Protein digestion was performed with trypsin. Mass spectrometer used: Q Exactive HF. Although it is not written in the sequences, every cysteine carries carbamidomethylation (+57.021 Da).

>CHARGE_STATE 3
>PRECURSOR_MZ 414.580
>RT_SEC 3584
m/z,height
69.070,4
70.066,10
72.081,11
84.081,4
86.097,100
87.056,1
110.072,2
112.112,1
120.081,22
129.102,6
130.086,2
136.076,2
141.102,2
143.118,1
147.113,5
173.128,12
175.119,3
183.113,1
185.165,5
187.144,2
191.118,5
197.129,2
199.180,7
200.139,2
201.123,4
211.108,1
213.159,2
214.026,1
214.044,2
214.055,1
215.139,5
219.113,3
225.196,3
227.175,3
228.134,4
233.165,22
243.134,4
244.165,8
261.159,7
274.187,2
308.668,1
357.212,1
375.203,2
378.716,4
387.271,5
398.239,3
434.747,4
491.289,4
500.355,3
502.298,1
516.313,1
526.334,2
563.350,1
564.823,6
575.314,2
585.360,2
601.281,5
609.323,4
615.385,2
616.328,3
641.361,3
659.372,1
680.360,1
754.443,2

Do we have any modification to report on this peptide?
No, nothing to report.

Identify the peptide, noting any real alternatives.
IFINLDKPGPK (99%)

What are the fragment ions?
{"Imm-L/I": 86.097, "Imm-F": 120.081, "a2+": 233.165, "Imm-P": 70.066, "y2+": 244.165, "b2+": 261.159, "y1-H2O+": 129.102, "y10++": 564.823, "y1+": 147.113, "IN internal": 228.134, "y9++": 491.289, "Imm-K-NH3": 84.081, "y8++": 434.747, "y4+": 398.239, "y6+": 641.361, "FIN internal": 375.203, "IN-CO internal": 200.139, "y7+": 754.443, "y5+": 526.334, "y1-NH3+": 130.086, "LDK internal": 357.212, "Imm-N": 87.056}

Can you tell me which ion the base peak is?
m/z 86.097 = Imm-L/I; the immonium ion of leucine or isoleucine.

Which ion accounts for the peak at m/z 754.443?
The identity of the m/z 754.443 peak is y7+: the last 7 residues (LDKPGPK), charge 1+.

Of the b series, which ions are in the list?
b2.